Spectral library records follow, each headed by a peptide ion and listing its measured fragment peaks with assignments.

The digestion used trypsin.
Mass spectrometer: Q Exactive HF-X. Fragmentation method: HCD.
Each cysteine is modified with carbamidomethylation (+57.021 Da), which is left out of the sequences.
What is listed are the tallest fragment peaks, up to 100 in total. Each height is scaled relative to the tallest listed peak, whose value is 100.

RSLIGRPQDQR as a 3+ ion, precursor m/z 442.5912
101.0731 3 imm Q
102.0567 5
110.0731 12
112.0884 8 imm R-17
114.0930 3
115.0883 5
116.0727 2
120.0830 5
129.1042 23
130.0880 3
136.0638 3
136.0775 6
143.1199 4 int(IG-28)
147.1151 5
157.1111 3 y1-18
158.0944 2 y1-17
171.1149 3 int(IG)
171.6060 2
173.1308 9 int(SL-28)
175.1215 15 y1
179.0954 6
185.1672 4
197.1052 4
198.9233 3
201.1266 17 int(SL)
204.1389 3
207.0912 10
212.1212 5
212.1421 3
215.1413 2
219.1150 2
223.1575 4
226.1205 3 int(PQ)
230.1464 8
244.1674 3
251.1527 5
268.1400 2
285.1700 3 y2-18
286.1533 5 y2-17
300.9225 12
300.9637 3
303.1818 94 y2
303.2215 3
311.1530 3
317.6649 7
322.1671 5 y5^2+
326.1647 2
327.5990 2
329.9615 2
333.7107 3 b6-17^2+
342.2239 9 b6^2+
350.2222 3
354.1609 9
357.2278 5 b3
368.6066 3
371.8515 6
382.2122 4
410.2331 4
418.2067 3 y3
419.1963 10
422.9073 3
425.2202 13
436.9182 10 parent-17^3+
437.2533 12 parent-17^3+ iso1
454.1493 3
463.3013 3
470.3175 5 b4
476.3038 16
480.2275 3
484.7845 3
488.7507 3
495.7545 3
503.7802 13 b9-17^2+
512.2955 100 b9^2+
512.3837 3
512.7134 4
527.3388 3 b5
539.8272 2
548.8362 18
554.8163 3
557.2751 6
563.3234 3
576.3220 7 b10^2+
585.3311 11 y10^2+
592.3558 3
593.3505 3
633.8599 3
634.3532 3
643.3293 12 y5
651.3730 3
666.4112 5 b6-17
717.6110 2
736.1976 3
867.4795 6
1059.7786 2
1202.5133 2
Confidence: 99%

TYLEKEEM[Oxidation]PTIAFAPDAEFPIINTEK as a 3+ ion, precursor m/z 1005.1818
120.0828 29 imm F
129.1045 8 y1-18
133.0879 10
136.0772 7 imm Y
147.1147 6 y1
152.6302 4
171.1152 7 int(PT-28)
173.1315 4
175.1215 6
181.1000 8 int(PT-18)
185.0949 7 int(PD-28)
191.1209 6 int(AF-28)
199.1122 7 int(PT)
201.1263 4
213.0900 17 int(PD)
219.1164 11 int(AF)
237.1270 34 a2
243.1382 5 int(LE)
265.1222 32 b2
284.1284 19 int(APD)
284.2026 4
294.1847 6 int(PTI-18)
300.9173 6
300.9605 4
312.1958 5 int(PTI)
348.1614 4 int(AEF)
361.1461 6
377.2108 5 y3
378.2093 9 b3
383.2340 11 int(PTIA)
385.1784 5
413.1725 21 int(PDAE)
469.2865 5
484.2160 4
491.2534 20 y4
498.1758 7
507.2545 7 b4
530.3000 4
532.2457 6
534.2257 6
560.2436 19 int(PDAEF)
597.2845 5
601.3435 5 int(PTIAFA)
604.3409 13 y5
610.7884 29 b10-18^2+
619.7938 15 b10^2+
626.3544 5
653.3355 10
658.3282 4
662.3365 7
667.3306 24 b11-18^2+
676.3380 11 b11^2+
680.3622 5
687.3613 44 y12^2+
702.8459 9 b12-18^2+
711.8568 22 b12^2+
722.8823 9 y13^2+
764.3913 6 b6
770.3672 6
776.3679 6
785.3906 5 b13^2+
797.4539 5 y7-17
814.4792 76 y7
820.9090 4 b14^2+
883.4636 6
893.4424 8 b7
896.0117 10
927.4998 6
956.4557 7
961.5508 30 y8
970.5024 4
976.4722 6 b8-64
986.5063 4
987.5034 5
991.5062 4
999.5295 12
1016.5342 9
1040.4728 29 b8
1090.5933 13 y9
1111.5311 5
1112.5573 6
1145.5756 4
1158.6012 5
1161.6372 15 y10
1171.6074 4
1220.5779 8 b10-18
1238.5887 8 b10
1276.6588 9 y11
1277.6821 5
1312.7308 4
1351.6725 6 b11
1356.6981 5 y12-17
1373.7150 100 y12
1422.7042 10 b12
1444.7546 15 y13
1569.7794 5 b13
1576.8213 4 b14-64
1591.8276 8 y14
1640.8145 11 b14
1662.8492 5 y15
Confidence: 99%

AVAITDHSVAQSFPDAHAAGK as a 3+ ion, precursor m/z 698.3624
101.0728 14 imm Q
102.0571 5
110.0732 8 imm H
120.0828 58 imm F
129.0678 10 int(AG)
129.1041 14 y1-18
130.0885 5 y1-17
136.0778 22
143.1200 66 a2
147.1148 8 y1
157.1358 6 int(AI-28)
171.1153 48 b2
175.1219 10
185.1315 7 int(AI)
197.1308 6 int(IT-18)
198.0908 4
200.1057 7 int(AQ)
201.1260 9
204.1369 6 y2
207.1160 20 int(SF-28)
215.1420 7 int(IT)
235.1121 7 int(SF)
242.1535 31 b3
249.1632 19
258.1128 11
269.1290 5
275.1746 8 y3
277.1575 7
300.9399 10
301.1927 4
314.1755 8
327.2461 5
346.2136 11 y4
367.2405 5
371.2050 6
375.2037 5
383.7014 46 y8^2+
385.2528 4 int(VAIT)
446.2451 5
457.2395 6 y9^2+
465.2530 5
468.2537 5
483.2731 11 y5
484.2902 6
492.2252 10 int(PDAHA)
496.7522 5
547.2889 5 b11^2+
554.3145 19 y6
559.3107 6
559.7987 9
560.3006 9
563.2648 9 int(PDAHAA)
567.3240 8
581.8020 8 b12-18^2+
585.3331 6
590.8108 4 b12^2+
611.2898 4
616.3406 5
638.2988 5
669.3411 10 y7
680.4011 7
681.3810 5
688.3675 4
689.3735 6
689.8490 5
721.3402 5
724.3714 7
748.3835 6 y8-18
761.8842 5 y15^2+
766.3950 100 y8
795.4103 11 b8
808.3702 11
809.3712 12
817.4172 8
869.9173 7 y17^2+
876.4628 7 b9-18
894.4724 14 b9
913.4689 13 y9
921.4576 5
922.4608 6
923.4675 12
926.4669 5 y18^2+
946.4601 4
953.4766 5 y19-17^2+
961.9882 21 y19^2+
965.5200 17 b10
986.4965 14
989.5447 5
992.4991 5
1000.4932 14 y10
1022.5045 5
1023.5063 9
1024.5132 11
1047.5145 5
1093.5922 6
1117.5833 5
1118.5889 13
1162.5825 21
1180.6042 9 b12
1199.5969 7 y12
Confidence: 99%